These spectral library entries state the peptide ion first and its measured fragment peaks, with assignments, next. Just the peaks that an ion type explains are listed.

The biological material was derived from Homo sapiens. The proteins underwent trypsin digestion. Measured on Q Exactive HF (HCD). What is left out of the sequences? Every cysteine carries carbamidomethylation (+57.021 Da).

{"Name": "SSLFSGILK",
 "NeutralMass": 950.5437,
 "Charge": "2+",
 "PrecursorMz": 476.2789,
 "peak_mz": [120.08, 129.10, 130.09, 147.08, 147.11, 175.07, 242.19, 258.14, 260.20, 270.14, 371.23, 405.21, 430.30, 517.33, 664.40, 777.49],
 "intensity": [100, 84, 90, 65, 76, 39, 11, 26, 34, 34, 15, 21, 18, 57, 99, 45],
 "label": ["immonium F", "y1-H2O", "y1-NH3", "a2", "y1", "b2", "y2-H2O", "int(SGI)", "y2", "b3-H2O", "int(SGIL)", "int(LFSG)", "y4", "y5", "y6", "y7"]}
Posterior probability: 99%